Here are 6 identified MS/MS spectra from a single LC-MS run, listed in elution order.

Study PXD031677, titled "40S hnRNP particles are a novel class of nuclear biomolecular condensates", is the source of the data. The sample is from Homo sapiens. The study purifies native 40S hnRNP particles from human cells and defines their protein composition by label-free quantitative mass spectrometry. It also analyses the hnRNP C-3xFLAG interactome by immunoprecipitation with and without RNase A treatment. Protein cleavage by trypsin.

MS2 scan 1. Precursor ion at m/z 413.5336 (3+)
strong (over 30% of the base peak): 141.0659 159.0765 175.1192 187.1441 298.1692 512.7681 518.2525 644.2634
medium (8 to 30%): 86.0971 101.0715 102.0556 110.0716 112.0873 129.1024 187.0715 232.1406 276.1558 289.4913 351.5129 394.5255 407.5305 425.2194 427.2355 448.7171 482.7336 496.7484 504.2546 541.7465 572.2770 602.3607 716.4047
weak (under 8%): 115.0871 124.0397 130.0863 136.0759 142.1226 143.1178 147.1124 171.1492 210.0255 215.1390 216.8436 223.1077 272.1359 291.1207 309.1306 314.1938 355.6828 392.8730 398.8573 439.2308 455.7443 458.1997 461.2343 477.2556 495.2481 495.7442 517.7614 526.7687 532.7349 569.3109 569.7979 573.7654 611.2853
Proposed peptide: GEADRDTYRR, good, 90%
Calculated monoisotopic mass: 1237.5800 Da
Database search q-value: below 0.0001
Residues the ladder does not order: A3-R5, T7-R9
Explained peaks: imm. E at 102.0556, imm. R-NH3 at 112.0873, imm. Y at 136.0759, a2 at 159.0765, y1 at 175.1192, b2 at 187.0715, y4^2 at 298.1692, y2-NH3 at 314.1938, y8^3 at 351.5129, y5^2 at 355.6828, y9^3 at 394.5255, p-H2O^3 at 407.5305, y6-NH3^2 at 425.2194, int. ADRD at 458.1997, y3-NH3 at 477.2556, y7-NH3^2 at 482.7336, y8-H2O^2 at 517.7614, y8-NH3^2 at 518.2525, y8^2 at 526.7687, b6 at 644.2634

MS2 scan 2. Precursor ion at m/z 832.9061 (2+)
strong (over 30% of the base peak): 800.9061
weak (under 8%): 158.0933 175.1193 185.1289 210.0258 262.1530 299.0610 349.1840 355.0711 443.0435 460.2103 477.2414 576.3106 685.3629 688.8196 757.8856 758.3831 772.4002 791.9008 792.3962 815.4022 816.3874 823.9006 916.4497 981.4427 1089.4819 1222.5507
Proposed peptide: ALSRQEM(ox)QEVQSSR, firm, 99%
Calculated monoisotopic mass: 1663.7948 Da
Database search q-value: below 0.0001
Residues the ladder does not order: A1-L2, S3-E6, M7-E9
Explained peaks: y1-NH3 at 158.0933, y1 at 175.1193, b2 at 185.1289, y2 at 262.1530, y3 at 349.1840, y4 at 477.2414, y5 at 576.3106, b6 at 685.3629, y11-NH3^2 at 688.8196, p-CH4SO^2 at 800.9061, y7-H2O at 815.4022, y7-NH3 at 816.3874, p-H2O^2 at 823.9006, y8-CH4SO at 916.4497

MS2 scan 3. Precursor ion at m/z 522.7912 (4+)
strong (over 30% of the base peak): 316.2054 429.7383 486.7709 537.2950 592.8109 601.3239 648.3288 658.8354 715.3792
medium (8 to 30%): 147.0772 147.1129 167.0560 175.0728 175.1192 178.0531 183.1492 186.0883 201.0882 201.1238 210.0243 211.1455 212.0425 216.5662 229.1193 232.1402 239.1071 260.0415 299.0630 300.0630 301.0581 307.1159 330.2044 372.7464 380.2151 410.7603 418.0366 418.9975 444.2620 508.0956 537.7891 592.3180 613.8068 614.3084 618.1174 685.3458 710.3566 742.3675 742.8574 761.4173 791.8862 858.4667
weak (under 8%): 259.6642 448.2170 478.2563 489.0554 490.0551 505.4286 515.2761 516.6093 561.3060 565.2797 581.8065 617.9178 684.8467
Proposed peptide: KRNFILDQTNVSAAAQRR, good, 90%
Calculated monoisotopic mass: 2087.1348 Da
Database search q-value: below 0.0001
Residues the ladder does not order: K1-I5, N10-V11, S12-A13, A14-R17
Explained peaks: y1 at 175.1192, y5^3 at 201.1238, b5^2 at 330.2044, y7^2 at 380.2151, b7^2 at 444.2620, y9-NH3^2 at 478.2563, y9^2 at 486.7709, y10^2 at 537.2950, y11-H2O^2 at 592.3180, y11-NH3^2 at 592.8109, y11^2 at 601.3239, y12^2 at 658.8354, y13^2 at 715.3792
Further peaks fit a co-eluting peptide: ANPLSLDSAR (2+), giving b2 at 186.0883, y4 at 448.2170, y6 at 648.3288, y7 at 761.4173, y8 at 858.4667

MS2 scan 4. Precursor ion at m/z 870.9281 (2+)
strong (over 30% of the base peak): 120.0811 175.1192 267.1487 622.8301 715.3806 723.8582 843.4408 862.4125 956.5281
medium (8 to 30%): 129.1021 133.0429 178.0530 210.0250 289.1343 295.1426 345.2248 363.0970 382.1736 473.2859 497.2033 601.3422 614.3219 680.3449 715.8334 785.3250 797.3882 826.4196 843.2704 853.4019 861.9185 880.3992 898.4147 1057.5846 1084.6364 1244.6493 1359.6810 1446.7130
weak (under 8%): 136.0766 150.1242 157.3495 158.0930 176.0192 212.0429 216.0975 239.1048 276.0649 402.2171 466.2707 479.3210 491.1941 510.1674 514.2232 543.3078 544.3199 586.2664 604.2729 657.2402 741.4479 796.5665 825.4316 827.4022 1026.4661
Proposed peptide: FFSDC(cam)KIQNGAQGIR, firm, 99%
Calculated monoisotopic mass: 1739.8413 Da
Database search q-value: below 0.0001
Residues the ladder does not order: G13-I14
Explained peaks: imm. F at 120.0811, imm. C(cam) at 133.0429, y1-NH3 at 158.0930, y1 at 175.1192, a2 at 267.1487, int. DC(cam) at 276.0649, int. C(cam)K at 289.1343, b2 at 295.1426, y3 at 345.2248, int. SDC(cam) at 363.0970, b3 at 382.1736, int. C(cam)KI at 402.2171, y4 at 473.2859, int. SDC(cam)K at 491.1941, b4 at 497.2033, int. FSDC(cam) at 510.1674, y5 at 544.3199, y6 at 601.3422, y11-NH3^2 at 614.3219, y11^2 at 622.8301, b5 at 657.2402, y12^2 at 680.3449, y7 at 715.3806, y13^2 at 723.8582, b6 at 785.3250, y14^2 at 797.3882, y8-NH3 at 826.4196, y8 at 843.4408, p-H2O^2 at 861.9185, p-NH3^2 at 862.4125, b7-H2O at 880.3992, b7 at 898.4147, y9 at 956.5281, b8 at 1026.4661, y10 at 1084.6364, y11 at 1244.6493, y12 at 1359.6810, y13 at 1446.7130

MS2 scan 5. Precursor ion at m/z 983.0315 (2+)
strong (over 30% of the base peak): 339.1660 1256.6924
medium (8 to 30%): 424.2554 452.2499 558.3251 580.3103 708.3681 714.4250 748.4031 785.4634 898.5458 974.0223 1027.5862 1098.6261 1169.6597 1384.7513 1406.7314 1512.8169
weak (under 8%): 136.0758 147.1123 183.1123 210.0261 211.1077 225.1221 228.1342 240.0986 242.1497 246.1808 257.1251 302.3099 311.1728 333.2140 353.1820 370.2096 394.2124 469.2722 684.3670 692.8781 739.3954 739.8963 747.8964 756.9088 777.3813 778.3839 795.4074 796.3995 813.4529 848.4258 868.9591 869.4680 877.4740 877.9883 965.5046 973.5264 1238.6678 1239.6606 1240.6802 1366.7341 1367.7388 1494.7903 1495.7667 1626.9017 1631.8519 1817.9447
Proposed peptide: ELTHLC(cam)LAKNPIGNTGVK, good, 90%
Calculated monoisotopic mass: 1964.0513 Da
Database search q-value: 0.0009
Residues the ladder does not order: E1-L7, K9-G16
Explained peaks: y1 at 147.1123, b2-H2O at 225.1221, y2 at 246.1808, p-H2O^2 at 974.0223, y10 at 1027.5862, y11 at 1098.6261

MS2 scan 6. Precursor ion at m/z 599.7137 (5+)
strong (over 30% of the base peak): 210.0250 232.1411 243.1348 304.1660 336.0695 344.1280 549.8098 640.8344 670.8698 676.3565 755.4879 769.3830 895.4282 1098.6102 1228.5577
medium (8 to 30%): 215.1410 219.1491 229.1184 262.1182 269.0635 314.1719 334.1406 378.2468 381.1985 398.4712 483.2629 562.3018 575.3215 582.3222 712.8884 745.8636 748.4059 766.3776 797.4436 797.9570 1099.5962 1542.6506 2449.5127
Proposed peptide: IREYFGEFGEIEAIELPMDPKLNKR, good, 90%
Calculated monoisotopic mass: 2993.5321 Da
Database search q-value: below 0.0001
Residues the ladder does not order: I1-Y4, F5-G6, F8-E10, I11-I14, E15-L16, P17-D19, P20-R25
Explained peaks: int. IEA at 314.1719, int. FGE at 334.1406, int. PMD at 344.1280, y6^2 at 378.2468, y9^2 at 549.8098, b4 at 562.3018, y11^2 at 670.8698, y6 at 755.4879, b6 at 766.3776, b7 at 895.4282, y9 at 1098.6102, b10 at 1228.5577